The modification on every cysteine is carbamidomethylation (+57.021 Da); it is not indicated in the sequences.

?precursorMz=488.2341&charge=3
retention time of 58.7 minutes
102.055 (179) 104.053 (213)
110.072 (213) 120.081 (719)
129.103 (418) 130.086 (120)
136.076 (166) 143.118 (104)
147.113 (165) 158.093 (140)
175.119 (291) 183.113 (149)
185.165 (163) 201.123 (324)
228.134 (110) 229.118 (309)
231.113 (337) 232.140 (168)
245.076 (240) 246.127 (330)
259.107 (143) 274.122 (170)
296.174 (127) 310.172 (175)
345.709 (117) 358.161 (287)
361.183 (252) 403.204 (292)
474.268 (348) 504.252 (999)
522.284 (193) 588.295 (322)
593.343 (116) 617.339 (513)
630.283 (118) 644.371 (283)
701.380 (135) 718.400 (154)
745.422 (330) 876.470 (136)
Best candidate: IDEVEEMLTNNR
Chance of being right: 0.99
Chemical formula: C59H99N17O24S; Theoretical neutral mass: 1461.6770 Da; Error: +2.4 ppm; Bond coverage: 6 of 11; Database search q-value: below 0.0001; Protein: NADH dehydrogenase [ubiquinone] iron-sulfur protein 2, mitochondrial (Ndufs2, Q91WD5); Location: 255-266; Species: Mus musculus
Fragment ions: {"102.055": "imm E", "104.053": "imm M", "158.093": "y1-17", "175.119": "y1", "201.123": "a2", "229.118": "b2", "358.161": "b3", "403.204": "y3", "504.252": "y4", "617.339": "y5"}

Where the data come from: The sample was obtained from Mus musculus. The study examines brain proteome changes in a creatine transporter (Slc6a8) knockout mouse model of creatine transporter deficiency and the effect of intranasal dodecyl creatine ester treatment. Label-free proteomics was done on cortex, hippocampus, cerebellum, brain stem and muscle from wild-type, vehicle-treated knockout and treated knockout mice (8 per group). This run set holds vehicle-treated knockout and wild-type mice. The enzyme used for digestion was trypsin. The mass spectrometer used was Q Exactive HF, with HCD as the fragmentation method.